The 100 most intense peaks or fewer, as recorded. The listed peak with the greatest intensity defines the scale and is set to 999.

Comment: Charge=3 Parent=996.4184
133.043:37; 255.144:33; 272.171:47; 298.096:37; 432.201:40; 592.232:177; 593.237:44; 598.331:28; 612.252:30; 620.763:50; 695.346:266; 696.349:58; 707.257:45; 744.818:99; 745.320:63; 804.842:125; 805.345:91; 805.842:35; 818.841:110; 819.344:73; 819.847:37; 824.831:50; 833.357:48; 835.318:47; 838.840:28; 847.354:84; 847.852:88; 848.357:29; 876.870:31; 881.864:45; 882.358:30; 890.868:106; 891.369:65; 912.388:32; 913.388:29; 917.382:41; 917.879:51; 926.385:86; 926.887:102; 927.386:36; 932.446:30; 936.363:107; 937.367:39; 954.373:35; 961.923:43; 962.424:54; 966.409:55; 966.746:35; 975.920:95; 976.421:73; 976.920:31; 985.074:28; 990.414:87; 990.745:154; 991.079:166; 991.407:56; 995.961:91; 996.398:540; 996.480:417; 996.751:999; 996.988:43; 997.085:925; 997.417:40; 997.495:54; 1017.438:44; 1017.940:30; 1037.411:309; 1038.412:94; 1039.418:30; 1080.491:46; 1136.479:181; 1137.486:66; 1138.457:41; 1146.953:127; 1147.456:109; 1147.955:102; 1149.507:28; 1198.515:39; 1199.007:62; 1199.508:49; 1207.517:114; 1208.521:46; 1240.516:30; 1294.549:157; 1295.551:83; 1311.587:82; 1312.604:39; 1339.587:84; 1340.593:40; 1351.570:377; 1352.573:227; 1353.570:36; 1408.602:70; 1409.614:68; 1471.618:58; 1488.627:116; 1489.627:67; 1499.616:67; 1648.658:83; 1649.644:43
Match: [Gln->pyro-Glu]-QKSPRDPC[Carbamidomethyl]QC[Carbamidomethyl]VC[Carbamidomethyl]HGSAVTTQDC[Carbamidomethyl]C[Carbamidomethyl]PR
Estimated confidence: 99%
Modified residues: cyclisation to pyroglutamate on the N-terminus, carbamidomethylation on C8, carbamidomethylation on C10, carbamidomethylation on C12, carbamidomethylation on C22 and carbamidomethylation on C23 | Formula: C116H187N41O42S5 | Monoisotopic mass: 2986.2361 Da | Precursor error: -0.9 ppm | Share of listed intensity explained: 59% | Cleavages seen: 16 of 24 | Protein match: Perforin-1 (PRF1, P14222) | Position in protein: 386-410 | Organism: Homo sapiens | Order taken from the database: Q1-D6, P7-Q9, P24-R25
Fragment ions: immonium C(cam) = 133.043 | y2-NH3 = 255.144 | y2 = 272.171 | int(C[Carbamidomethyl]H) = 298.096 | y3 = 432.201 | y4 = 592.232 | y4+i = 593.237 | b10-NH3²⁺ = 612.252 | b10²⁺ = 620.763 | b6 = 695.346 | b6+i = 696.349 | y5 = 707.257 | y13²⁺ = 744.818 | y13²⁺+i = 745.320 | b13²⁺ = 818.841 | b13²⁺+i = 819.344 | b13²⁺+2i = 819.847 | y14²⁺ = 824.831 | y6 = 835.318 | b14-NH3²⁺ = 838.840 | b14²⁺ = 847.354 | b14²⁺+i = 847.852 | b14²⁺+2i = 848.357 | b15-H2O²⁺ = 881.864 | b15-H2O²⁺+i = 882.358 | b15²⁺ = 890.868 | b15²⁺+i = 891.369 | b16-H2O²⁺ = 917.382 | b16-NH3²⁺ = 917.879 | b16²⁺ = 926.385 | b16²⁺+i = 926.887 | b16²⁺+2i = 927.386 | y7 = 936.363 | y7+i = 937.367 | b17²⁺ = 975.920 | b17²⁺+i = 976.421 | b17²⁺+2i = 976.920 | p-H2O³⁺ = 990.414 | p-H2O³⁺+i = 990.745 | p-H2O³⁺+2i = 991.079 | p-H2O³⁺+3i = 991.407 | b18-H2O²⁺ = 1017.438 | b18-H2O²⁺+i = 1017.940 | y8 = 1037.411 | y8+i = 1038.412 | y8+2i = 1039.418 | b9 = 1080.491 | y9 = 1136.479 | y9+i = 1137.486 | y19²⁺ = 1146.953 | y19²⁺+i = 1147.456 | y19²⁺+2i = 1147.955 | b21²⁺ = 1198.515 | b21²⁺+i = 1199.007 | b21²⁺+2i = 1199.508 | y10 = 1207.517 | y10+i = 1208.521 | b10 = 1240.516 | y11 = 1294.549 | y11+i = 1295.551 | a11 = 1311.587 | b11 = 1339.587 | b11+i = 1340.593 | y12 = 1351.570 | y12+i = 1352.573 | y12+2i = 1353.570 | a12 = 1471.618 | y13 = 1488.627 | y13+i = 1489.627 | b12 = 1499.616 | y14 = 1648.658

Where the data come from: The material is from Homo sapiens. Proteolytic enzyme: trypsin. Tandem mass spectra were obtained by HCD.